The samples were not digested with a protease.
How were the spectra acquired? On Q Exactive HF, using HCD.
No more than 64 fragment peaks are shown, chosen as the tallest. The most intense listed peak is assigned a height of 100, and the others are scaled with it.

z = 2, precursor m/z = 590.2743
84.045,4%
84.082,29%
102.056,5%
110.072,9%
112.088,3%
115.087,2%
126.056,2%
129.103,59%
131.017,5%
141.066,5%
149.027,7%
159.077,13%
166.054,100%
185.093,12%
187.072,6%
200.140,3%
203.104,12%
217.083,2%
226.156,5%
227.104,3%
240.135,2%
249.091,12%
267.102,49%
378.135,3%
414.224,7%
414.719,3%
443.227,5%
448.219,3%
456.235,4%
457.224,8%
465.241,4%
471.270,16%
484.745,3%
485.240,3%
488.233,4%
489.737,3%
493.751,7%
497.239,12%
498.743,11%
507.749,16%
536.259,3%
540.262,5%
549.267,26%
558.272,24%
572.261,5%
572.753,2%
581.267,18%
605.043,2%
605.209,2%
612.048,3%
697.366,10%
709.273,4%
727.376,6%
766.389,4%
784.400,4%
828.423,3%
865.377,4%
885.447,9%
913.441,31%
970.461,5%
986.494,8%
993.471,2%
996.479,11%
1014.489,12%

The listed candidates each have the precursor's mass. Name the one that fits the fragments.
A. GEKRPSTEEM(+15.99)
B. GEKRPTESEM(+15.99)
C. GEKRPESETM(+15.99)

Option C, GEKRPESETM(+15.99).

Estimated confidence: almost certain
Peak assignments: imm E-H2O (84.05), imm K-NH3 (84.08), imm E (102.06), imm R-NH3 (112.09), a2 (159.08), y1 (166.05), b2 (187.07), y2-CH4SO (203.10), internal ES (217.08), internal PE (227.10), y2-H2O (249.09), y2 (267.10), y3-H2O (378.14), b8-H2O(2+) (448.22), b8(2+) (457.22), y8-CH4SO(2+) (465.24), b4 (471.27), y8-H2O(2+) (488.23), y8(2+) (497.24), b9-H2O(2+) (498.74), b9(2+) (507.75), p-CH4SO(2+) (558.27), p-H2O(2+) (581.27), b6 (697.37), y6 (709.27), b7-H2O (766.39), b7 (784.40), y7 (865.38), a8 (885.45), b8 (913.44), a9 (986.49), y8 (993.47), b9-H2O (996.48), b9 (1014.49)